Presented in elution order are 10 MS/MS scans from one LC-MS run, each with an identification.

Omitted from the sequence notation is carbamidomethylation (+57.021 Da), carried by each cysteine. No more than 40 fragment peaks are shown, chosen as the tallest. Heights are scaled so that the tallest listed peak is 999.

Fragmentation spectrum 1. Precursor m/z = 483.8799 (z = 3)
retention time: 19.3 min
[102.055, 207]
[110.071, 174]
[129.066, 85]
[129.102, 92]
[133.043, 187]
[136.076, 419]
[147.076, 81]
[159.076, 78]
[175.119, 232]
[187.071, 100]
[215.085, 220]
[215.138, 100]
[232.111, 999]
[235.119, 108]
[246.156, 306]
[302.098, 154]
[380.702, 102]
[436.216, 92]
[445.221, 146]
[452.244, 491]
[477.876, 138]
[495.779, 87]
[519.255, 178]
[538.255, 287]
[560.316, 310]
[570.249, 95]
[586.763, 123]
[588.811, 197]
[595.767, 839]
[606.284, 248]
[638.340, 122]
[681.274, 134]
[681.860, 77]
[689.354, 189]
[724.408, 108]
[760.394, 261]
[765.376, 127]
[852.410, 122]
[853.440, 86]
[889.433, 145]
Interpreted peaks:
mz,ion
102.055,Imm-E
133.043,a1
159.076,internal-GE-CO
175.119,y1
187.071,internal-GE
232.111,a2
246.156,y2
302.098,internal-DGE
380.702,y7^2+
436.216,y8-H2O^2+
445.221,y8^2+
477.876,precursor-H2O^3+
538.255,y10^2+
560.316,y5
586.763,y11-H2O^2+
595.767,y11^2+
689.354,y6
760.394,y7
889.433,y8
ID: CVDGEEAEGEKAR
Probability correct: 99%
Elemental formula: C56H92N18O25S | Share of listed intensity explained: 59% | Cleavages seen: 8 of 12 | Measured neutral mass: 1448.618 Da

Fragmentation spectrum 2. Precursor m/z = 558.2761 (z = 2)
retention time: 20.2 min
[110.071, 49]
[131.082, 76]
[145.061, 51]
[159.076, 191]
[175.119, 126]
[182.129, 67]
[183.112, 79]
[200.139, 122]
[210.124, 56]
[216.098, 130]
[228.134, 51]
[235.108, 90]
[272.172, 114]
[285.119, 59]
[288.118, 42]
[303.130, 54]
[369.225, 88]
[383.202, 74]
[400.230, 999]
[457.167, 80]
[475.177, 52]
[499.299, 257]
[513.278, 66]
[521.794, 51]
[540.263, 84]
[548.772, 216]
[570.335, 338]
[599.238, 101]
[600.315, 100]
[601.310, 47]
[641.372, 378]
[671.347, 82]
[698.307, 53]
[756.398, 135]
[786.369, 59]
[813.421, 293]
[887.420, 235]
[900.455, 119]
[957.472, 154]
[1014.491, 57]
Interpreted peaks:
mz,ion
131.082,a2
145.061,internal-GS
159.076,b2
175.119,y1
216.098,b3
285.119,b4-H2O
303.130,b4
383.202,y3-NH3
400.230,y3
457.167,b6-H2O
475.177,b6
499.299,y4
570.335,y5
599.238,b8-H2O
641.372,y6
698.307,b9-H2O
756.398,y7
813.421,y8
900.455,y9
957.472,y10
1014.491,y11
ID: TGGSGDAAVPQR
Probability correct: 99%
Elemental formula: C44H74N16O18 | Share of listed intensity explained: 69% | Cleavages seen: 10 of 11 | From protein: Adaptin n terminal region domain-containing protein (BN1205_052500, V5B2N2) | Taxon: Toxoplasma gondii | Measured neutral mass: 1114.538 Da

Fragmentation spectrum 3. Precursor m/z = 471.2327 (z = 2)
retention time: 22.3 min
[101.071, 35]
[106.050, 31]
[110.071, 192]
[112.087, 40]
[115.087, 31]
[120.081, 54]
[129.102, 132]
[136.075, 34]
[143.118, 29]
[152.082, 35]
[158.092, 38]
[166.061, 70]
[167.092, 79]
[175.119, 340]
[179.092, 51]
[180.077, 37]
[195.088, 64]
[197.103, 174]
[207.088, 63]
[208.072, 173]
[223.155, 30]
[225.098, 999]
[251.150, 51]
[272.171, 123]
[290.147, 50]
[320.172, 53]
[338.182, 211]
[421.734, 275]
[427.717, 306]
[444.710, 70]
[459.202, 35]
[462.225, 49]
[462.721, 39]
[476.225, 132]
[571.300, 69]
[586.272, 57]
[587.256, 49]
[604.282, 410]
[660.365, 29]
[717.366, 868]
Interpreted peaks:
mz,ion
101.071,Imm-Q
110.071,Imm-H
112.087,Imm-R-NH3
158.092,y1-NH3
175.119,y1
197.103,a2
207.088,b2-H2O
223.155,internal-HL-CO
225.098,b2
251.150,internal-HL
290.147,y2
320.172,b3-H2O
338.182,b3
427.717,y6^2+
459.202,y3-NH3
462.225,precursor-H2O^2+
462.721,precursor-NH3^2+
476.225,y3
586.272,y4-H2O
587.256,y4-NH3
604.282,y4
717.366,y5
ID: SHLQWDR
Probability correct: 99%
Elemental formula: C41H60N14O12 | Share of listed intensity explained: 75% | Cleavages seen: 6 of 6 | From protein: Uncharacterized protein (BN1205_033810, A0A125YIU6) | Taxon: Toxoplasma gondii | Measured neutral mass: 940.451 Da

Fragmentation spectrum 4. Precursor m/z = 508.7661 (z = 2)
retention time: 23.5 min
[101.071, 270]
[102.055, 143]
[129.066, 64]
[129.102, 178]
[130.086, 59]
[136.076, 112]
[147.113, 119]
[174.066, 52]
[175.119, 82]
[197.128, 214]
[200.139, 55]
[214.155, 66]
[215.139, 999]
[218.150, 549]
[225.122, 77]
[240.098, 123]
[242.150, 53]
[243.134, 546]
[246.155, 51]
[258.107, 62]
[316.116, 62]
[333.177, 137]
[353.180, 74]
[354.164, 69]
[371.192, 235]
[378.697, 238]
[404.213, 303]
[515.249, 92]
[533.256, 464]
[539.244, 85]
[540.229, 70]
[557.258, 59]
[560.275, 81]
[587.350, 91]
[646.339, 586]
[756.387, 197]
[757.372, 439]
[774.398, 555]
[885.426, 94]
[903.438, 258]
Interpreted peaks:
mz,ion
101.071,Imm-Q
102.055,Imm-E
129.102,y1-H2O
130.086,y1-NH3
147.113,y1
200.139,y2-H2O
214.155,internal-QI-CO
215.139,a2
218.150,y2
225.122,b2-H2O
240.098,internal-EQ-H2O
242.150,internal-QI
243.134,b2
258.107,internal-EQ
316.116,internal-EAD
333.177,y3
353.180,b3-H2O
354.164,b3-NH3
371.192,b3
378.697,y7-H2O^2+
404.213,y4
515.249,y5-H2O
533.256,y5
646.339,y6
756.387,y7-H2O
757.372,y7-NH3
774.398,y7
885.426,y8-H2O
903.438,y8
ID: LEQIEADAK
Probability correct: 99%
Elemental formula: C43H73N11O17 | Share of listed intensity explained: 88% | Cleavages seen: 8 of 8 | From protein: protein-serine/threonine phosphatase (BN1205_023300, B9Q4R2) | Taxon: Toxoplasma gondii | Measured neutral mass: 1015.518 Da

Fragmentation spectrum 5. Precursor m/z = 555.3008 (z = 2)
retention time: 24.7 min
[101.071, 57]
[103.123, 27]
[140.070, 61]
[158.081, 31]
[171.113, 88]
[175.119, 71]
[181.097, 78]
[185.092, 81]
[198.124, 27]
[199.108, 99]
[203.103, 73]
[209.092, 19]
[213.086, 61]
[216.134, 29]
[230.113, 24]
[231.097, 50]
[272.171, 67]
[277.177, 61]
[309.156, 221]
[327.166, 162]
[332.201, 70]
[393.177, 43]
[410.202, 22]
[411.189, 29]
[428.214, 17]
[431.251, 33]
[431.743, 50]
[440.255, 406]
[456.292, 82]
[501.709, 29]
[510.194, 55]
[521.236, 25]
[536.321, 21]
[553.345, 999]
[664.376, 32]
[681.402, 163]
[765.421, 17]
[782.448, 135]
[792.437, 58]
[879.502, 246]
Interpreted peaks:
mz,ion
101.071,Imm-Q
171.113,internal-TP-CO
175.119,y1
181.097,internal-TP-H2O
199.108,internal-TP
203.103,a2
213.086,b2-H2O
230.113,internal-TQ
231.097,b2
277.177,y5^2+
309.156,internal-PTQ-H2O
327.166,internal-PTQ
411.189,b4-H2O
428.214,internal-TPTQ
431.251,y8-H2O^2+
431.743,y8-NH3^2+
440.255,y8^2+
456.292,y4
536.321,y5-NH3
553.345,y5
664.376,y6-NH3
681.402,y6
765.421,y7-NH3
782.448,y7
879.502,y8
ID: ETPTQPPAIR
Probability correct: 99%
Elemental formula: C48H80N14O16 | Share of listed intensity explained: 84% | Cleavages seen: 6 of 9 | From protein: Heat shock protein 28 (BN1205_033900, B9PSE4) | Taxon: Toxoplasma gondii | Measured neutral mass: 1108.587 Da

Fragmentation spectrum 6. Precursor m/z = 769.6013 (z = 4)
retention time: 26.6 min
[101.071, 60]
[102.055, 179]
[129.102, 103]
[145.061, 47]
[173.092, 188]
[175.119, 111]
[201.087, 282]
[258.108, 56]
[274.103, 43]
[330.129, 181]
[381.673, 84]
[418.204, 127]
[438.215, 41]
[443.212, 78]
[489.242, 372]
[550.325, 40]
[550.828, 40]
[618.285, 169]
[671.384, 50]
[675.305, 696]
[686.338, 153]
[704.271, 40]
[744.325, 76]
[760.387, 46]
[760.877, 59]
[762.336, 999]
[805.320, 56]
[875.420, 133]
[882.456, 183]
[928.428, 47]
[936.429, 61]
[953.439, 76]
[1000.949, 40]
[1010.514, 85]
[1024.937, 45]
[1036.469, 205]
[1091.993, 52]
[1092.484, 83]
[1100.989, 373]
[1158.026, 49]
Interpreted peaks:
mz,ion
101.071,Imm-Q
102.055,Imm-E
145.061,internal-SG
173.092,a2
175.119,y1
201.087,b2
258.108,internal-QE
274.103,internal-SGE
330.129,b3
381.673,y7^2+
418.204,y3
438.215,y8^2+
443.212,b4
489.242,y4
618.285,y5
675.305,y6
686.338,b6
744.325,y7-H2O
762.336,y7
875.420,y8
882.456,b8
928.428,b16^2+
1010.514,b9
1024.937,y18-NH3^2+
1036.469,b18^2+
1091.993,b19-H2O^2+
1092.484,b19-NH3^2+
1100.989,b19^2+
ID: AEEIKDPVQQEETKDDTDELSGEANER
Probability correct: 99%
Elemental formula: C124H199N35O56 | Share of listed intensity explained: 89% | Cleavages seen: 15 of 26 | From protein: Uncharacterized protein (BN1205_020040, B9PIE6) | Taxon: Toxoplasma gondii | Measured neutral mass: 3074.376 Da

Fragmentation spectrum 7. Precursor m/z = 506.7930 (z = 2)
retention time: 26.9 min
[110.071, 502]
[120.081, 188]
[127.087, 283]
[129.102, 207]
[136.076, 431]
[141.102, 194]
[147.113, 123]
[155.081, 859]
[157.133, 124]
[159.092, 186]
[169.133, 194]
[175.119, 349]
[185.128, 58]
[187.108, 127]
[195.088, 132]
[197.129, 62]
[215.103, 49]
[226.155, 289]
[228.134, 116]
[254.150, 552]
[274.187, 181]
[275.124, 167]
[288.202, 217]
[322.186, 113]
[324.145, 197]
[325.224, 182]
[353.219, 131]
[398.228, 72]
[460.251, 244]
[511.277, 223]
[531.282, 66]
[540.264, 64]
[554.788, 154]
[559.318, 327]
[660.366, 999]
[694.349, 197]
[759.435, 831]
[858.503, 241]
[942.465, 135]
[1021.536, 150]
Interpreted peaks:
mz,ion
127.087,a2
155.081,b2
169.133,internal-PV-CO
175.119,y1
197.129,internal-PV
226.155,a3
254.150,b3
274.187,y2
325.224,a4
353.219,b4
460.251,y4
559.318,y5
660.366,y6
759.435,y7
858.503,y8
ID: GPVVTVGEVR
Probability correct: 99%
Elemental formula: C44H77N13O14 | Share of listed intensity explained: 58% | Cleavages seen: 7 of 9 | From protein: Uncharacterized protein (BN1205_004960, B6KGU9) | Taxon: Toxoplasma gondii | Measured neutral mass: 1011.571 Da

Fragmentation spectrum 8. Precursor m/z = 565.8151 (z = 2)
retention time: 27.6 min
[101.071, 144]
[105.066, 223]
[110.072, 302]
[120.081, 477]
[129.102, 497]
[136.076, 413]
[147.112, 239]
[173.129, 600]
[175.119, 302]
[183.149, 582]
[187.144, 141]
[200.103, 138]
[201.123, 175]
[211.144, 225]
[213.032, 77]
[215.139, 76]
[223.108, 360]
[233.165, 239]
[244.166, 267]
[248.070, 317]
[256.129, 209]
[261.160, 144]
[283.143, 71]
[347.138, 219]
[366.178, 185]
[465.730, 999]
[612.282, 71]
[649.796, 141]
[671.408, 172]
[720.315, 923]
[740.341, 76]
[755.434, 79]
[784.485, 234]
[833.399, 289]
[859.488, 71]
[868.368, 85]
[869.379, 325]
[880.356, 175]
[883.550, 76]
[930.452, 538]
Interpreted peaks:
mz,ion
101.071,Imm-Q
129.102,y1-H2O
147.112,y1
244.166,y2
248.070,b2
347.138,b3
671.408,y6
784.485,y7
883.550,y8
ID: SCVLVQTVPK
Probability correct: 90%
Elemental formula: C49H87N13O15S | Share of listed intensity explained: 20% | Cleavages seen: 5 of 9 | From protein: ubiquitinyl hydrolase 1 (BN1205_025850, B9PHR9) | Taxon: Toxoplasma gondii | Measured neutral mass: 1129.616 Da

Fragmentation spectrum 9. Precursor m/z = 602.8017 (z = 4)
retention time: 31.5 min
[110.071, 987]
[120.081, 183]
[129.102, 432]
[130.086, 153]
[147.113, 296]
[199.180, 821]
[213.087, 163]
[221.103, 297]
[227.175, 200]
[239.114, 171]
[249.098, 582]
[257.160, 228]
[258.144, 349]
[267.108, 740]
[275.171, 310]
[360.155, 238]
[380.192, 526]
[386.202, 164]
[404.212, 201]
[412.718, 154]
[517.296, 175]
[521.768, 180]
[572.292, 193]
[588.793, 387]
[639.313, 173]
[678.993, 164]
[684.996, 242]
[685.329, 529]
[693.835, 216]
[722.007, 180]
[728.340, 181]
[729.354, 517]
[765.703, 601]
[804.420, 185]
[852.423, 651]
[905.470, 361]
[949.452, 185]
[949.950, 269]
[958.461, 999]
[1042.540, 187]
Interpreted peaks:
mz,ion
110.071,Imm-H
120.081,Imm-F
129.102,y1-H2O
130.086,y1-NH3
147.113,y1
199.180,a2
213.087,internal-PD
221.103,internal-TH-H2O
227.175,b2
239.114,internal-TH
249.098,internal-EH-H2O
257.160,y2-H2O
258.144,y2-NH3
267.108,internal-EH
275.171,y2
360.155,internal-PDF
380.192,internal-LEH
386.202,y3-H2O
404.212,y3
517.296,y4
521.768,y8^2+
572.292,y9^2+
639.313,y16^3+
684.996,y17^3+
685.329,y17^3+ M+1
693.835,y11^2+
729.354,y12^2+
765.703,y19^3+
804.420,y6
852.423,b7
905.470,y7
949.452,y16-H2O^2+
949.950,y16-NH3^2+
958.461,y16^2+
ID: ILEHPDFVANETHTTWLEQK
Probability correct: 99%
Elemental formula: C109H162N28O34 | Share of listed intensity explained: 91% | Cleavages seen: 15 of 19 | From protein: Acetyl-coA carboxylase (BN1205_071180, V4YZX5) | Taxon: Toxoplasma gondii | Measured neutral mass: 2407.178 Da

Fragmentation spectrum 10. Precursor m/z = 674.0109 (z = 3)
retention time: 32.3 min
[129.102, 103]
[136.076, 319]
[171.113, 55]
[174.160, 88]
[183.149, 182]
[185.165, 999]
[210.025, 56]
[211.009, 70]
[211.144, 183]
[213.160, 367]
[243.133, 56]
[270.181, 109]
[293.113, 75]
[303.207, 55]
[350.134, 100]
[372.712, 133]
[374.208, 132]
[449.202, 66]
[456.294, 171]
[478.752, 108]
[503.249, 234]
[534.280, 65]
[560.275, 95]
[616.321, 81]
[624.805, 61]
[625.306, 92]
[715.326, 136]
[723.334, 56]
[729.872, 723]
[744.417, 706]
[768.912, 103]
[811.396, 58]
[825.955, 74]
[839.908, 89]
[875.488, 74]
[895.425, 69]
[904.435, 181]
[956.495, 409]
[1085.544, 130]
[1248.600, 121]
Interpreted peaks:
mz,ion
129.102,y1-H2O
136.076,Imm-Y
183.149,internal-PL-CO
185.165,a2
211.144,internal-PL
213.160,b2
243.133,internal-IE
293.113,internal-YE
350.134,internal-EGY
372.712,y6^2+
374.208,internal-YPL
478.752,y8^2+
503.249,internal-PLYE
560.275,y14^3+
624.805,y10^2+
625.306,y10^2+ M+1
715.326,internal-PLYEPD
729.872,y12^2+
744.417,y6
839.908,y14^2+
895.425,y15-H2O^2+
904.435,y15^2+
956.495,y8
1085.544,y9
1248.600,y10
ID: VIEGYPLYEPDPALCRK
Probability correct: 99%
Elemental formula: C92H142N22O27S | Share of listed intensity explained: 83% | Cleavages seen: 7 of 16 | From protein: Uncharacterized protein (BN1205_062040, V4YRN2) | Taxon: Toxoplasma gondii | Measured neutral mass: 2019.011 Da

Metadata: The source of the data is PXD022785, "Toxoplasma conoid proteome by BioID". Sampled organism(s): Toxoplasma gondii RH. Experimental condition: strain: RH Δku80 TATi; material: tachyzoites; treatment: biotin; dose: 150 µM; time: 24 h; medium: ED1 medium in human foreskin fibroblasts; extract: streptavidin pulldown. Proteolysis: trypsin. What were the spectra measured on? Q Exactive.